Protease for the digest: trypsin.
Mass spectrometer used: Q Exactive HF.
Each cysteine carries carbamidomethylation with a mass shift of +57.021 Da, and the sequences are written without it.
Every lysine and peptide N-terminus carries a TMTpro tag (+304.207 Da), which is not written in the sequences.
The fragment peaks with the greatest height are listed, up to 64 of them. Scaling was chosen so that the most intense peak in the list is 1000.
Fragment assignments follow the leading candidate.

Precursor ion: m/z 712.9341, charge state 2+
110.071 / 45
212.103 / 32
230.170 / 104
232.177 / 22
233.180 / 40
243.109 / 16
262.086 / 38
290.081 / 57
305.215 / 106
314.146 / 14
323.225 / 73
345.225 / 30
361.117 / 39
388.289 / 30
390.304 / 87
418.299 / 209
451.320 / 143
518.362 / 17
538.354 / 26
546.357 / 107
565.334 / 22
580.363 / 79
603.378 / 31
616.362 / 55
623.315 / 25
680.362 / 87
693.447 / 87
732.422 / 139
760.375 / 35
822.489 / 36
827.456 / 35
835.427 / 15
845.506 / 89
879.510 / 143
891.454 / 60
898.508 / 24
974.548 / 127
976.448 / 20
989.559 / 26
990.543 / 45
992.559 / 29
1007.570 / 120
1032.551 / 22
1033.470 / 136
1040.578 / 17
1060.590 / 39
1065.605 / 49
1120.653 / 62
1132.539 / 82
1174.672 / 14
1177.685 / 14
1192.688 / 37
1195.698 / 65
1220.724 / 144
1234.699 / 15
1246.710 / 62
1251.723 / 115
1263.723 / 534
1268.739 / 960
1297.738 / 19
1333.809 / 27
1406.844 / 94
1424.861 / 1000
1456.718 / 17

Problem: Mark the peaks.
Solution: y1 +K 451.32, y2 +E 580.36, y3 +L 693.45, y4 +E 822.49, y5 +G 879.51, y6 +Q 1007.57, b1 +L 418.30, b2 +Q 546.36, b3 +G 603.38, b4 +E 732.42, b5 +L 845.51, b6 +E 974.55, y6-H2O 989.56, y6-NH3 990.54, a1 390.30, a2 518.36, precursor 1424.86, tag ion 305.22

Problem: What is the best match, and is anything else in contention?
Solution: LQGELEK (confidence 90%); else IQGELEK (confidence 10%)
These differ only by I and L, which have the same mass.

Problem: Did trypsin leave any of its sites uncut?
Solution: No site was missed.

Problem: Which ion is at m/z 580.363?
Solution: The m/z 580.363 peak is y2, meaning the last 2 residues (EK), charge 1+.

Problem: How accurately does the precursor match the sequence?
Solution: That is an error of +0.3 ppm, since the calculated m/z is 712.9339.